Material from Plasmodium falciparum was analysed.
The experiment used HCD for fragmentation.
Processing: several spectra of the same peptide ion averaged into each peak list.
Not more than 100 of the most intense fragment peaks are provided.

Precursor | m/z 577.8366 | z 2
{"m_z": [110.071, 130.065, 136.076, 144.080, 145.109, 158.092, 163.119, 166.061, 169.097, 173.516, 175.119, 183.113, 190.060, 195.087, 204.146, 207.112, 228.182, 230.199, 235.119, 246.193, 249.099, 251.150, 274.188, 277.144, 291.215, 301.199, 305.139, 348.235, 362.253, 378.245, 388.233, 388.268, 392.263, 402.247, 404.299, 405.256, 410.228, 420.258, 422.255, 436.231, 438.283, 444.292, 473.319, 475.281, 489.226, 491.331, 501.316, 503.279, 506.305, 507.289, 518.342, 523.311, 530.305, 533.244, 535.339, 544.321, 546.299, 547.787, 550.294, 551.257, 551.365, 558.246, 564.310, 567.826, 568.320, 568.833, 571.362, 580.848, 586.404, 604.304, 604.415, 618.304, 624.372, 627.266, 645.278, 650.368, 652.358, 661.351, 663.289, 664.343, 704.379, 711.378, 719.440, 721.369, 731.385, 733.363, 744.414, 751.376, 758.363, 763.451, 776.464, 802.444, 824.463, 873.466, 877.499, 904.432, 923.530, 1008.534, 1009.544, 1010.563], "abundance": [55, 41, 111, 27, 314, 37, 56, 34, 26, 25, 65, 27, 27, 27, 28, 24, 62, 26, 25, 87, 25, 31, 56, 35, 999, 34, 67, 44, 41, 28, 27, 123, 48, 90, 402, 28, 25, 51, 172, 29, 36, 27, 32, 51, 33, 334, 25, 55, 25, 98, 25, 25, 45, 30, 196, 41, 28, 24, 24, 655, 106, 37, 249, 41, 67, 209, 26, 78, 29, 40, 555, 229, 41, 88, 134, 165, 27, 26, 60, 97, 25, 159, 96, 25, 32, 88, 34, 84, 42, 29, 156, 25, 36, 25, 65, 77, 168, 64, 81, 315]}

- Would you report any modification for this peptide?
  Yes, the peptide carries an iTRAQ 4-plex tag on the N-terminus and an iTRAQ 4-plex tag on K8.

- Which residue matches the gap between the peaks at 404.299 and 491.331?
  The residue matching the gap of 87.032 is serine (S), residue mass 87.032.

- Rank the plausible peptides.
  [+144.1021]-SFGDLSLK[+144.1021]
Match confidence: confident, 99%

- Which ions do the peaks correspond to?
  y1 291.215
b4 551.257
y4 604.415
y2 404.299
y3 491.331
intact tag 145.109
p-H2O++ 568.833
y7 923.530
y6 776.464
b5 664.343
y5 719.440
b6-H2O 733.363
b6 751.376
y1-NH3 274.188
y3-H2O 473.319
b4-H2O 533.244
b3 436.231
y4-H2O 586.404
a1 204.146

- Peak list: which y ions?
  y1, y2, y3, y4, y5, y6 and y7.

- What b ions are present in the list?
  b3, b4, b5 and b6.